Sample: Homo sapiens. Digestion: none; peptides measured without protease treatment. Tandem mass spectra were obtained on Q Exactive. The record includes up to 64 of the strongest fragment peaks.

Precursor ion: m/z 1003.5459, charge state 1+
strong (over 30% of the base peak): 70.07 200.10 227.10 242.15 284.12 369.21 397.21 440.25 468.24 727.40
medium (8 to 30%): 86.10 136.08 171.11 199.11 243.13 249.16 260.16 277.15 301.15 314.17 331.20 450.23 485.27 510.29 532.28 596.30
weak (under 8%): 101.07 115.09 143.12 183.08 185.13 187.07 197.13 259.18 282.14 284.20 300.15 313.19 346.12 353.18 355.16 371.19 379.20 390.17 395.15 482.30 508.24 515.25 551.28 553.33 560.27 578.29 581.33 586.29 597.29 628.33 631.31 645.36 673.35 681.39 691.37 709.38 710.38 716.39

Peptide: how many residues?
9 residues long.

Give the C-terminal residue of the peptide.
Leucine or isoleucine (L/I).

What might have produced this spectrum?
LYPEGLAQL 0.99

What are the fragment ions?
imm P at 70.07, imm L/I at 86.10, imm Q at 101.07, imm Y at 136.08, y2-H2O at 242.15, a2 at 249.16, y2 at 260.16, b2 at 277.15, y3-H2O at 313.19, y3 at 331.20, a5 at 532.28, b5 at 560.27, a6 at 645.36, b6 at 673.35, y7-H2O at 709.38, y7-NH3 at 710.38, y7 at 727.40

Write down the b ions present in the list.
b2, b5 and b6.

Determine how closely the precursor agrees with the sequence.
Since the calculated m/z is 1003.5459, the error works out to 0.0 ppm.

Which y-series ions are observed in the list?
y2, y3 and y7.